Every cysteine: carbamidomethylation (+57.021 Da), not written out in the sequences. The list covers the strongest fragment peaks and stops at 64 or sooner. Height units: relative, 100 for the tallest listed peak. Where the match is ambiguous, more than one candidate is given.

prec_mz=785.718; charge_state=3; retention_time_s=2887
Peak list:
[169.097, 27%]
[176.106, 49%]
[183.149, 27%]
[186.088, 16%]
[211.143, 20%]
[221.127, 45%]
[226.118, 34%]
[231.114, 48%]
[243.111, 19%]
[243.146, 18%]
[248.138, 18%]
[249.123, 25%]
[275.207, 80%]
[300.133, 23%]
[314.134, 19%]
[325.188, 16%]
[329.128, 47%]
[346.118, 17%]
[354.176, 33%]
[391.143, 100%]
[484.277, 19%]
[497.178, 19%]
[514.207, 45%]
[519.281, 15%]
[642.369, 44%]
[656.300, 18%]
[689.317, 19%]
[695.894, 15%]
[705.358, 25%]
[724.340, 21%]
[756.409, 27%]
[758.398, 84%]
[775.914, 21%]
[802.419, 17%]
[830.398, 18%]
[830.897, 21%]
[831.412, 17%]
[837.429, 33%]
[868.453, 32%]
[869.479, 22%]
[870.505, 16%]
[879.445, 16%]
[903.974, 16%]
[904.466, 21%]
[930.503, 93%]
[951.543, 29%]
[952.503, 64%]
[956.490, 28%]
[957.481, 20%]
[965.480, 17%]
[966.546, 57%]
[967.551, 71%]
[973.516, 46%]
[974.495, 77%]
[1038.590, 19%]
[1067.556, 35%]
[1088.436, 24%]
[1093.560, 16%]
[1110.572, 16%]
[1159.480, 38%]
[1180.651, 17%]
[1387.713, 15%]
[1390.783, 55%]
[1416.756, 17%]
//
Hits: not identified
Precursor neutral mass: 2354.132 Da

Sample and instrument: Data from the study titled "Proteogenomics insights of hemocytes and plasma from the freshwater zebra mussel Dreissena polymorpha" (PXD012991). Origin (species): Dreissena polymorpha. Proteins run briefly into SDS-PAGE, excised as a single band, trypsin digested; peptides analysed by LC-MS/MS on a Q Exactive HF. The protease used was trypsin.